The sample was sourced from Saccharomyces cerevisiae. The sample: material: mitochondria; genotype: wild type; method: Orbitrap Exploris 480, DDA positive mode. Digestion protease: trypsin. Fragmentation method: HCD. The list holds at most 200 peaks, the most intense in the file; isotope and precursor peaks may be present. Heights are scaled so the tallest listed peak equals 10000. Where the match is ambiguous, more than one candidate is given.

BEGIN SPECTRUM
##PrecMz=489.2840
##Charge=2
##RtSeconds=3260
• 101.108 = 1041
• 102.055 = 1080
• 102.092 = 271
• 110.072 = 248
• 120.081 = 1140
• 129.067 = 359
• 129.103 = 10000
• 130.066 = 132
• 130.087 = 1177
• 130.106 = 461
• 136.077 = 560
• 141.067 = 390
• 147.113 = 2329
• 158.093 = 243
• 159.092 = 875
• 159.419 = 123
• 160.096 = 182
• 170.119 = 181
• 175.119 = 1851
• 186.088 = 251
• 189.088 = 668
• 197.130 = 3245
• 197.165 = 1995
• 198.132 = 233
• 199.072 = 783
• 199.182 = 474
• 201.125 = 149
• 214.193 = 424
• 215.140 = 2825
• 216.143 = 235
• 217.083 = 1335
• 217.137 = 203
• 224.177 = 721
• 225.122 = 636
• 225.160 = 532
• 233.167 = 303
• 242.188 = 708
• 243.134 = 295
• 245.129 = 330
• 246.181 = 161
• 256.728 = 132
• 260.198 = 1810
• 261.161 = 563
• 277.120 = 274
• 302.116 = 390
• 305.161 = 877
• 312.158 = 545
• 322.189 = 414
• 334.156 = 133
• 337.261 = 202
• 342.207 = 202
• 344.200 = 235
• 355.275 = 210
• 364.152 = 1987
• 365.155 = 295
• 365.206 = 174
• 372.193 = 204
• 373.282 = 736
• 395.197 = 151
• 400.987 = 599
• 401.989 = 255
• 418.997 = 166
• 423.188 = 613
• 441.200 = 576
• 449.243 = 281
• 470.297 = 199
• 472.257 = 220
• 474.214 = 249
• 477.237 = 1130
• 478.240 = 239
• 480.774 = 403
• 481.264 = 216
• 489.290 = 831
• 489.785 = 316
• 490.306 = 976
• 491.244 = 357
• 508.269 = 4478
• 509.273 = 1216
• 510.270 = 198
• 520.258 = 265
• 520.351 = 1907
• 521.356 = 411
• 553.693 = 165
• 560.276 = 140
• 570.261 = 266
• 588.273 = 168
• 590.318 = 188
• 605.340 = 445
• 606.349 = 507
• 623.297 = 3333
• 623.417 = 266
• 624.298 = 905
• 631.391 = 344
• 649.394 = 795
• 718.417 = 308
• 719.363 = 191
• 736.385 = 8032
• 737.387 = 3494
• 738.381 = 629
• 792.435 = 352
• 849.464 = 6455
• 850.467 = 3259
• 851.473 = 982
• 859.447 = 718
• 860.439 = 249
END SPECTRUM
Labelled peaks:
- a(1), 101.108
- F immonium, 120.081
- y(1)-NH3, 158.093
- W immonium, 159.092
- W immonium iso1, 160.096
- y(1), 175.119
- a(2), 214.193
- b(2)-H2O, 224.177
- b(2)-NH3, 225.160
- b(2), 242.188
- y(2)-NH3, 305.161
- y(2), 322.189
- b(3)-H2O, 337.261
- internal-LID, 342.207
- b(3), 355.275
- b(4), 470.297
- p-NH3^2+, 480.774
- y(3)-NH3, 491.244
- y(3), 508.269
- y(3) iso1, 509.273
- y(4), 623.297
- y(4) iso1, 624.298
- y(5)-NH3, 719.363
- y(5), 736.385
- y(5) iso1, 737.387
- y(6), 849.464
- y(6) iso1, 850.467
- y(6) iso2, 851.473
Top hit: KLIDWFR
Assignment confidence: 0.99
Chemical formula: C48H72N12O10 | Calculated monoisotopic mass: 976.5494 Da | Precursor mass error: +4.1 ppm | Share of listed intensity explained: 44% | Cleavages seen: 6 of 6 | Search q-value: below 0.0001 | Protein match: 5-aminolevulinate synthase, mitochondrial (HEM1, P09950) | Residues: 351-357 | Observed mass: 976.553 Da